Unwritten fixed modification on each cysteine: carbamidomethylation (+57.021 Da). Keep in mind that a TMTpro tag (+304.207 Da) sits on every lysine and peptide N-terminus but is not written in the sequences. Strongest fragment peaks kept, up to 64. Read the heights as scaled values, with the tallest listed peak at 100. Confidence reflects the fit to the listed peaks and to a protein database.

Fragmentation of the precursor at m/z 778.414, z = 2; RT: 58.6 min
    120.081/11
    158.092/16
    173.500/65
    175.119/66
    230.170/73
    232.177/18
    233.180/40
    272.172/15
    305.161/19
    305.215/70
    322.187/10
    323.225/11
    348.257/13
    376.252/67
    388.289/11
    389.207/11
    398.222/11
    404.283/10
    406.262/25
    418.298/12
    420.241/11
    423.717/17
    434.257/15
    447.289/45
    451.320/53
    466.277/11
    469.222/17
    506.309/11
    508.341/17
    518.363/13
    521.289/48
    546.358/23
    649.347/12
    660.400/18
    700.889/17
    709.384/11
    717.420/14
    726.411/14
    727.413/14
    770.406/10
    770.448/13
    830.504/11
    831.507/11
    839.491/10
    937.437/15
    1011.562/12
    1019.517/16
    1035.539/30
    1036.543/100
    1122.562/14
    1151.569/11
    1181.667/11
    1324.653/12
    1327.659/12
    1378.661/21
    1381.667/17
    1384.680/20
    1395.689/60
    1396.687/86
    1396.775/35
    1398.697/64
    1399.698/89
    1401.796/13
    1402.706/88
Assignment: TDQQCLALFR
Probability correct: 99%
Other contenders: none
Intensity explained: 19%; Cleavages seen: 7 of 9; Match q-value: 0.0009; Source protein: Palmitoyl thioesterase CPT1C (Cpt1c, F1LN46); Residues: 621-630; Species: Rattus norvegicus; Precursor neutral mass: 1554.813 Da; Residues whose order the peaks leave open: Q4-C5, A7-L8
Interpreted peaks: imm(F) = 120.081, y1-17 = 158.092, y1 = 175.119, y2-17 = 305.161, tag ion = 305.215, y2 = 322.187, b1 = 406.262, y4 = 506.309, b2 = 521.289, b3 = 649.347, b5 = 937.437, y8 = 1035.539

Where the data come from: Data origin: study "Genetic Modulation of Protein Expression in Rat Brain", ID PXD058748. This one is from Rattus norvegicus. Sample details: material: whole brain. Protein digestion was performed with trypsin. MS2 spectra: HCD, acquired on Orbitrap Fusion.